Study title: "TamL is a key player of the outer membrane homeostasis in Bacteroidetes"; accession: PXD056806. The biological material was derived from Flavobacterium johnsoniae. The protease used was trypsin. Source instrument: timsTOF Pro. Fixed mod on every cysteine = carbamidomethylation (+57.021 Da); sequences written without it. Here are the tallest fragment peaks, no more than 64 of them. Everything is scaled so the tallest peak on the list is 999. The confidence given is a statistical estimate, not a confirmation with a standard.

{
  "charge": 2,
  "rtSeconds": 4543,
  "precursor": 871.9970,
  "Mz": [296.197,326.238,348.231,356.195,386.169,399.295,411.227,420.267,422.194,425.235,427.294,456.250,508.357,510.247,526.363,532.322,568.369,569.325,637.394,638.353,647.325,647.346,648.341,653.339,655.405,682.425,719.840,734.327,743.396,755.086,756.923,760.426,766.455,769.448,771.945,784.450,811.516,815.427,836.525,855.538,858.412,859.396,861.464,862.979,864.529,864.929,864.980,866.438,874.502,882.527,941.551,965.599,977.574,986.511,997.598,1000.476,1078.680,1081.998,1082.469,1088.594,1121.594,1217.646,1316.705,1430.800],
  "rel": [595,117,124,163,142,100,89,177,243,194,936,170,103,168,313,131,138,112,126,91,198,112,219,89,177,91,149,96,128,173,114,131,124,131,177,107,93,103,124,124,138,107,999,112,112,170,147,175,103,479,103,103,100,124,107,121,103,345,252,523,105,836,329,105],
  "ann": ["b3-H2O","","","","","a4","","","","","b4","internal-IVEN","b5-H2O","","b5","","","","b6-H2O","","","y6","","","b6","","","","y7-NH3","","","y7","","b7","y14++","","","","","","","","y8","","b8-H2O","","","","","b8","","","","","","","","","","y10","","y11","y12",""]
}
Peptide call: VTIIVENLTLDNALSK
Certainty: 0.99
Mods: none; Elemental formula: C77H135N19O26; Monoisotopic mass: 1741.9826 Da; Bond coverage: 8 of 15; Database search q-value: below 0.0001; Precursor neutral mass: 1741.979 Da